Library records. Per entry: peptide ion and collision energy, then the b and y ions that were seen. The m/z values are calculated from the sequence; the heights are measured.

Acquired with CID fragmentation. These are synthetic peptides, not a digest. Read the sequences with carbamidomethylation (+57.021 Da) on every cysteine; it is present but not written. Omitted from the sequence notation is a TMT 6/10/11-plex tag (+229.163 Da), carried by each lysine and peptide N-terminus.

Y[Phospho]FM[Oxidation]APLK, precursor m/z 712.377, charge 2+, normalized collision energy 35
m/z = 376.2757; y = 44; ann = y1+ | m/z = 473.1999; y = 20; ann = b1+ | m/z = 489.3598; y = 5; ann = y2+ | m/z = 586.4125; y = 100; ann = y3+ | m/z = 620.2683; y = 17; ann = b2+
m/z = 657.4497; y = 39; ann = y4+ | m/z = 767.3037; y = 19; ann = b3+ | m/z = 804.4851; y = 11; ann = y5+ | m/z = 838.3408; y = 46; ann = b4+ | m/z = 935.3936; y = 2; ann = b5+
m/z = 951.5535; y = 23; ann = y6+ | m/z = 1048.4777; y = 29; ann = b6+

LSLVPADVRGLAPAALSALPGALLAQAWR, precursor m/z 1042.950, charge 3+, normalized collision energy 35
m/z = 343.2543; y = 2; ann = b1+ | m/z = 430.2863; y = 3; ann = b2+ | m/z = 464.7718; y = 1; ann = y8++ | m/z = 541.8089; y = 2; ann = y10++ | m/z = 543.3704; y = 7; ann = b3+
m/z = 590.8662; y = 1; ann = b9++ | m/z = 631.3311; y = 1; ann = y5+ | m/z = 642.4388; y = 11; ann = b4+ | m/z = 711.4375; y = 3; ann = b12++ | m/z = 744.4152; y = 1; ann = y6+
m/z = 795.4825; y = 2; ann = b14++ | m/z = 810.5287; y = 1; ann = b6+ | m/z = 887.5430; y = 3; ann = b16++ | m/z = 925.5556; y = 29; ann = b7+ | m/z = 928.5363; y = 2; ann = y8+
m/z = 931.0591; y = 4; ann = b17++ | m/z = 945.5516; y = 1; ann = y19++ | m/z = 966.5776; y = 11; ann = b18++ | m/z = 985.5578; y = 2; ann = y9+ | m/z = 1023.1196; y = 23; ann = b19++
m/z = 1024.6240; y = 7; ann = b8+ | m/z = 1071.6460; y = 2; ann = b20++ | m/z = 1082.6106; y = 19; ann = y10+ | m/z = 1101.6471; y = 100; ann = y22++ | m/z = 1159.1606; y = 2; ann = y23++
m/z = 1192.2174; y = 1; ann = b23++ | m/z = 1194.6792; y = 3; ann = y24++ | m/z = 1195.6946; y = 5; ann = y11+ | m/z = 1243.2056; y = 26; ann = y25++ | m/z = 1248.7594; y = 2; ann = b24++
m/z = 1266.7317; y = 2; ann = y12+ | m/z = 1284.2780; y = 2; ann = b25++ | m/z = 1292.7397; y = 8; ann = y26++ | m/z = 1348.3073; y = 2; ann = b26++ | m/z = 1349.2817; y = 6; ann = y27++
m/z = 1350.8307; y = 4; ann = b11+ | m/z = 1353.7638; y = 2; ann = y13+ | m/z = 1383.8258; y = 3; ann = b27++ | m/z = 1392.7977; y = 15; ann = y28++ | m/z = 1421.8678; y = 1; ann = b12+
m/z = 1466.8478; y = 2; ann = y14+ | m/z = 1476.8655; y = 2; ann = b28++ | m/z = 1705.9749; y = 3; ann = y17+

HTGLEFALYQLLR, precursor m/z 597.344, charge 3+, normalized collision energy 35
m/z = 175.1190; y = 3; ann = y1+ | m/z = 288.2030; y = 17; ann = y2+ | m/z = 319.6948; y = 3; ann = b4++ | m/z = 346.7081; y = 3; ann = y5++ | m/z = 367.2291; y = 2; ann = b1+
m/z = 384.2161; y = 25; ann = b5++ | m/z = 401.2871; y = 15; ann = y3+ | m/z = 403.2502; y = 4; ann = y6++ | m/z = 438.7687; y = 3; ann = y7++ | m/z = 457.7503; y = 59; ann = b6++
m/z = 493.2689; y = 100; ann = b7++ | m/z = 512.3029; y = 10; ann = y8++ | m/z = 525.2983; y = 2; ann = b3+ | m/z = 529.3456; y = 27; ann = y4+ | m/z = 549.8109; y = 83; ann = b8++
m/z = 576.8242; y = 1; ann = y9++ | m/z = 631.3425; y = 22; ann = b9++ | m/z = 638.3823; y = 5; ann = b4+ | m/z = 692.4090; y = 62; ann = y5+ | m/z = 695.3718; y = 43; ann = b10++
m/z = 751.9139; y = 81; ann = b11++ | m/z = 767.4249; y = 10; ann = b5+ | m/z = 805.4930; y = 33; ann = y6+ | m/z = 808.4559; y = 40; ann = b12++ | m/z = 876.5302; y = 17; ann = y7+
m/z = 914.4933; y = 3; ann = b6+ | m/z = 985.5305; y = 6; ann = b7+ | m/z = 1023.5986; y = 6; ann = y8+ | m/z = 1098.6145; y = 4; ann = b8+ | m/z = 1152.6411; y = 1; ann = y9+

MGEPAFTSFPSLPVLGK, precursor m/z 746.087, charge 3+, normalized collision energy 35
m/z = 371.7549; y = 24; ann = y5++ | m/z = 376.2757; y = 22; ann = y1+ | m/z = 428.2969; y = 2; ann = y6++ | m/z = 433.2972; y = 100; ann = y2+ | m/z = 520.3393; y = 45; ann = y8++
m/z = 546.3813; y = 51; ann = y3+ | m/z = 547.2748; y = 22; ann = b3+ | m/z = 593.8735; y = 16; ann = y9++ | m/z = 637.3895; y = 5; ann = y10++ | m/z = 645.4497; y = 8; ann = y4+
m/z = 687.9133; y = 5; ann = y11++ | m/z = 715.3646; y = 16; ann = b5+ | m/z = 761.4476; y = 1; ann = y12++ | m/z = 855.5865; y = 5; ann = y6+ | m/z = 862.4330; y = 20; ann = b6+
m/z = 942.6185; y = 5; ann = y7+ | m/z = 963.4807; y = 10; ann = b7+ | m/z = 1039.6713; y = 68; ann = y8+ | m/z = 1050.5127; y = 14; ann = b8+ | m/z = 1186.7397; y = 2; ann = y9+
m/z = 1197.5812; y = 71; ann = b9+ | m/z = 1494.7500; y = 15; ann = b12+

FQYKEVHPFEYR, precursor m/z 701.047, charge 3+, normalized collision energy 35
m/z = 338.1823; y = 27; ann = y2+ | m/z = 377.2386; y = 2; ann = b1+ | m/z = 505.2972; y = 5; ann = b2+ | m/z = 513.3129; y = 2; ann = b4++ | m/z = 577.8342; y = 22; ann = b5++
m/z = 614.2933; y = 3; ann = y4+ | m/z = 627.3683; y = 29; ann = b6++ | m/z = 668.3605; y = 100; ann = b3+ | m/z = 711.3461; y = 14; ann = y5+ | m/z = 717.3906; y = 2; ann = y9++
m/z = 744.4242; y = 1; ann = b8++ | m/z = 798.9222; y = 4; ann = y10++ | m/z = 817.9584; y = 3; ann = b9++ | m/z = 848.4050; y = 8; ann = y6+ | m/z = 862.9515; y = 4; ann = y11++
m/z = 882.4797; y = 65; ann = b10++ | m/z = 947.4734; y = 3; ann = y7+ | m/z = 964.0114; y = 13; ann = b11++ | m/z = 1076.5160; y = 1; ann = y8+ | m/z = 1154.6610; y = 2; ann = b5+
m/z = 1253.7294; y = 2; ann = b6+ | m/z = 1390.7883; y = 1; ann = b7+

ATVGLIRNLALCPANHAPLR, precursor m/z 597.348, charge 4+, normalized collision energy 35
m/z = 175.1190; y = 2; ann = y1+ | m/z = 297.1795; y = 6; ann = y5++ | m/z = 345.8433; y = 2; ann = y9+++ | m/z = 354.2010; y = 3; ann = y6++ | m/z = 385.2558; y = 23; ann = y3+
m/z = 389.7196; y = 1; ann = y7++ | m/z = 438.2459; y = 23; ann = y8++ | m/z = 456.2929; y = 27; ann = y4+ | m/z = 470.8107; y = 4; ann = b7++ | m/z = 501.3234; y = 4; ann = b3+
m/z = 518.2613; y = 5; ann = y9++ | m/z = 527.8322; y = 6; ann = b8++ | m/z = 534.9597; y = 2; ann = y14+++ | m/z = 558.3448; y = 5; ann = b4+ | m/z = 572.6544; y = 4; ann = y15+++
m/z = 574.8033; y = 6; ann = y10++ | m/z = 584.3742; y = 17; ann = b9++ | m/z = 610.3218; y = 2; ann = y11++ | m/z = 619.8928; y = 60; ann = b10++ | m/z = 629.3562; y = 16; ann = y17+++
m/z = 644.3664; y = 11; ann = b16+++ | m/z = 662.3790; y = 15; ann = y18+++ | m/z = 666.8639; y = 2; ann = y12++ | m/z = 668.0454; y = 20; ann = b17+++ | m/z = 671.4290; y = 6; ann = b5+
m/z = 676.4348; y = 100; ann = b11++ | m/z = 696.0616; y = 2; ann = y19+++ | m/z = 700.3964; y = 4; ann = b18+++ | m/z = 707.3947; y = 26; ann = y6+ | m/z = 723.8854; y = 2; ann = y13++
m/z = 738.0911; y = 12; ann = b19+++ | m/z = 756.4501; y = 94; ann = b12++ | m/z = 778.4318; y = 6; ann = y7+ | m/z = 784.5130; y = 3; ann = b6+ | m/z = 801.9359; y = 2; ann = y14++
m/z = 804.9765; y = 1; ann = b13++ | m/z = 840.4951; y = 22; ann = b14++ | m/z = 858.4780; y = 10; ann = y15++ | m/z = 875.4846; y = 23; ann = y8+ | m/z = 897.5165; y = 34; ann = b15++
m/z = 1035.5153; y = 2; ann = y9+